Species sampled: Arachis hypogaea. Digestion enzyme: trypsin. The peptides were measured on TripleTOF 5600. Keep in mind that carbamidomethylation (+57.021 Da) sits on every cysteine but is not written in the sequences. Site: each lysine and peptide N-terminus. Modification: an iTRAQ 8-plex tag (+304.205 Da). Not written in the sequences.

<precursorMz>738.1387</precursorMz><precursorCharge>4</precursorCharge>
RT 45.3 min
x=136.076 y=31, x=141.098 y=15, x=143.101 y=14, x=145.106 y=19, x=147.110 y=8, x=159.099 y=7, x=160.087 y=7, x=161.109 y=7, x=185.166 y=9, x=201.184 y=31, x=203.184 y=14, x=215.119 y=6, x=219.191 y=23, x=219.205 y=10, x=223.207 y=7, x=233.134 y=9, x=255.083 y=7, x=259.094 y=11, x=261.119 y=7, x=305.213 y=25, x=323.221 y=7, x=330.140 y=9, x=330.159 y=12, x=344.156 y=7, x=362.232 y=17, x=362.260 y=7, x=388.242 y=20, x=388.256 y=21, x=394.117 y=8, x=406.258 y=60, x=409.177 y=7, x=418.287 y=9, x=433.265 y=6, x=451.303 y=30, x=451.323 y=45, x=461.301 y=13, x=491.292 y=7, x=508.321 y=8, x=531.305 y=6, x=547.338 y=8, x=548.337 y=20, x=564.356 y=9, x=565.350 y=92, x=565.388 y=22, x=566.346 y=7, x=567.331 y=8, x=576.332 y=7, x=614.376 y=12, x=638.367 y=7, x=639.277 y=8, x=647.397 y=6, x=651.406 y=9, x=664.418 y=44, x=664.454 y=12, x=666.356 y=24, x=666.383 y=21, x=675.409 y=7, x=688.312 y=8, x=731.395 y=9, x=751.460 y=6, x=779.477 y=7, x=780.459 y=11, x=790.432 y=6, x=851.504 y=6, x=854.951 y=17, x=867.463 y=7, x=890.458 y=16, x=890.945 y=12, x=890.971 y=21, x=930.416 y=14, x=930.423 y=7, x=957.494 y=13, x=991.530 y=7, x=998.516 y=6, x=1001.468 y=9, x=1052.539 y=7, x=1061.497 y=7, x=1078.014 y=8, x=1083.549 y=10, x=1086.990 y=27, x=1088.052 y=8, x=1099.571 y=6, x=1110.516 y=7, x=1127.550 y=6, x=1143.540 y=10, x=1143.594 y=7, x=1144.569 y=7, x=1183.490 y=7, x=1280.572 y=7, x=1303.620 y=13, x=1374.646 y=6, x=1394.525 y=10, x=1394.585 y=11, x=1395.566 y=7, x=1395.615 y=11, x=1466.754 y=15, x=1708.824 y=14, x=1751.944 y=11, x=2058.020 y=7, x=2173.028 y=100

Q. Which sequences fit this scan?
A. TPYLPDGRFDLEAYDDLVNK (confidence 99%)

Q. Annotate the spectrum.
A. 136.08 imm Y, 305.21 whole tag, 406.26 b1, 451.32 y1, 548.34 y2-NH3, 565.35 y2, 647.40 y3-NH3, 664.42 y3, 666.38 b3, 790.43 b11++, 854.95 b12++, 890.46 b13++, 991.53 b6, 1078.01 b16-H2O++, 1466.75 b10, 2058.02 b15, 2173.03 b16

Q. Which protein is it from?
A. 4-hydroxy-tetrahydrodipicolinate synthase (Ahy_B08g089121, A0A444XWV8), residues 95 to 114; the same sequence is also encoded elsewhere (other genes: 3).

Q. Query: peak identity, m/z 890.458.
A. The m/z 890.458 peak is b13++, meaning the first 13 residues (TPYLPDGRFDLEA), charge 2+.